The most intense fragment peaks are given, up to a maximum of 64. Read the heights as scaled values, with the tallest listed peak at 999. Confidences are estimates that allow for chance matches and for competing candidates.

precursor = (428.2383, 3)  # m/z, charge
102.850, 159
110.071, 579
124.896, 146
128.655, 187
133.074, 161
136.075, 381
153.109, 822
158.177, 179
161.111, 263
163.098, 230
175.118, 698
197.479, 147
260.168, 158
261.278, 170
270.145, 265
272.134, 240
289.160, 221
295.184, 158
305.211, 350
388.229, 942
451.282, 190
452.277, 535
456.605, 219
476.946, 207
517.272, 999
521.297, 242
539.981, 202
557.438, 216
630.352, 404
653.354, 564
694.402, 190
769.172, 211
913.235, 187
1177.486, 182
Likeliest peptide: [iTRAQ8plex]-FSNIEVNR
Estimated probability: 99%
PTMs: an iTRAQ 8-plex tag on the N-terminus
Elemental formula: C49[13C]7H91N16[15N]O17
Calculated monoisotopic mass: 1281.6984 Da
Precursor error: -4.2 ppm
Matched intensity: 47%
Cleavages seen: 6 of 7
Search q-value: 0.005
Organism: Phaeodactylum tricornutum
Peaks accounted for:
m/z 175.118: y1
m/z 272.134: y2-NH3
m/z 289.160: y2
m/z 305.211: tag ion
m/z 388.229: y3
m/z 452.277: b1
m/z 517.272: y4
m/z 521.297: b2-H2O
m/z 630.352: y5
m/z 653.354: b3

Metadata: Sample origin: Phaeodactylum tricornutum. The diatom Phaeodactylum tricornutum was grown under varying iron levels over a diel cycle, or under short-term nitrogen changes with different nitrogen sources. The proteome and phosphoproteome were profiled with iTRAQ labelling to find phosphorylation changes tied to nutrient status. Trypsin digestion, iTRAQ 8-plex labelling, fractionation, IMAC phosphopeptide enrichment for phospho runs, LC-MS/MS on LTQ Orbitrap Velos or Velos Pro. Recorded for this sample: material: cells. Digested with trypsin. MS used: LTQ Orbitrap Velos.